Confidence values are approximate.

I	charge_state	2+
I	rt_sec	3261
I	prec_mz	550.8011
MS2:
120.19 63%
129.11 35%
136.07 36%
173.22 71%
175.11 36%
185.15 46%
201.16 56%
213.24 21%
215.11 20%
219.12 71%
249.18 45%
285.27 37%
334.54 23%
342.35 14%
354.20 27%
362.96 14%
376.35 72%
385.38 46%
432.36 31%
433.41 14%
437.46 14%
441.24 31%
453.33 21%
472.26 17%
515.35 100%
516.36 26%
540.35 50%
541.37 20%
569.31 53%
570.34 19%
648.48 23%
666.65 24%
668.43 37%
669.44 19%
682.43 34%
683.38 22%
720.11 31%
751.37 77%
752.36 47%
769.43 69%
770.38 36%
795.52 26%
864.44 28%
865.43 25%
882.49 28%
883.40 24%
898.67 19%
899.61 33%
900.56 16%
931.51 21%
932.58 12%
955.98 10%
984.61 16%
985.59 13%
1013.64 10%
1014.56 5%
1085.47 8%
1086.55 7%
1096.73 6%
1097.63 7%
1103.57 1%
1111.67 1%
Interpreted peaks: 219.12 [y2], 1013.64 [y9], 185.15 [b2], 441.24 [b4], 540.35 [b5], 668.43 [b6], 769.43 [b7], 882.49 [b8], 864.44 [b8-H2O], 285.27 [a3], 541.37 [b5 M+1], 669.44 [b6 M+1], 770.38 [b7 M+1], 1014.56 [y9 M+1]
Peptide: SPQQVQTLLS
Estimated confidence: 99%
Other contenders: none found
Modifications: none; Calculated monoisotopic mass: 1099.5873 Da; Matched intensity: 26%; Bonds covered: 7 of 9; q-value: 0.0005; Protein: Conserved oligomeric Golgi complex subunit 6 (COG6, Q9Y2V7); Residues: 648-657; Species: Homo sapiens; Measured neutral mass: 1099.588 Da; Stretches of unproven order: L9-S10

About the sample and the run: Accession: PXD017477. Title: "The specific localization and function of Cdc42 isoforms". The sample was taken from Homo sapiens. Conditions of this sample: strain: HEK; material: cell lysate; extract: GFP-Trap immunoprecipitation, on-bead trypsin/LysC digest; time: 2 days after transfection. Proteolysis: trypsin. Instrument = Orbitrap Fusion; fragmentation = HCD. Expect fragment mass errors of up to 0.5 m/z.